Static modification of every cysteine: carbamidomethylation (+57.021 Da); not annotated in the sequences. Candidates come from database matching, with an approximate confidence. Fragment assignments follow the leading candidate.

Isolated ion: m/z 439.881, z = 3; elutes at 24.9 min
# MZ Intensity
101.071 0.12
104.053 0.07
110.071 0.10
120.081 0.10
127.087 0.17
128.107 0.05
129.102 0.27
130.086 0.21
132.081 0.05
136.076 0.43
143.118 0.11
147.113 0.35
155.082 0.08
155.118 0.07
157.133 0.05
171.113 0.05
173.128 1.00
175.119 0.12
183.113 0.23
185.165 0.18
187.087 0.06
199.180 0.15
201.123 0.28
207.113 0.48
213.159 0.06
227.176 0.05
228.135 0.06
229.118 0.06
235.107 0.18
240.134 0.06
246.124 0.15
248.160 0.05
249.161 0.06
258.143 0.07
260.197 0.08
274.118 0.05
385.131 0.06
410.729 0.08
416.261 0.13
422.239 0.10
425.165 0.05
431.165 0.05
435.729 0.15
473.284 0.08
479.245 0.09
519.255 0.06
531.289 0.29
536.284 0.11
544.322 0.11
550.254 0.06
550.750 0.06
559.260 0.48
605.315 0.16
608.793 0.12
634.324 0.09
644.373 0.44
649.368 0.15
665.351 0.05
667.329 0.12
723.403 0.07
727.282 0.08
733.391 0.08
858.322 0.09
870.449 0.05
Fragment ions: {"y1 +K": 147.113, "y2 +L": 260.197, "y5 +ENM": 634.324, "y6 +V": 733.391, "y7 +H": 870.449, "y7++": 435.729, "y8++ +S": 479.245, "y9++ +C": 559.260, "y10++ +V": 608.793, "b2 +TV": 201.123, "y1-H2O": 129.102, "y1-NH3": 130.086, "y9-H2O++": 550.254, "y9-NH3++": 550.750, "b2-H2O": 183.113, "a2": 173.128, "internal CSH": 385.131, "immonium M": 104.053, "immonium H": 110.071}
Possible identities:
1) TVCSHVENMLK, very high
Modified residues: only the fixed ones; Bonds covered: 8 of 10; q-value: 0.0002; Protein match: Large ribosomal subunit protein uL6 (PSYICH_LOCUS4786, A0A9P0CHS1); Taxon: Psylliodes chrysocephalus; Observed mass: 1316.621 Da

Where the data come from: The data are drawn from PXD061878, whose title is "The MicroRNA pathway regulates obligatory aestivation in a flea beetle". organism=Psylliodes chrysocephalus. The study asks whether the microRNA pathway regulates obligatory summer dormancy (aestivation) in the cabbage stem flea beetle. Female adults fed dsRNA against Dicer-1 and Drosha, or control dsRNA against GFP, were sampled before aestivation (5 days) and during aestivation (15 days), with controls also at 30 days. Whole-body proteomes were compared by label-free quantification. Sample conditions: material: whole body, adult females (pool of 4). Digestion enzyme: trypsin. Data were collected with HCD fragmentation on Q Exactive.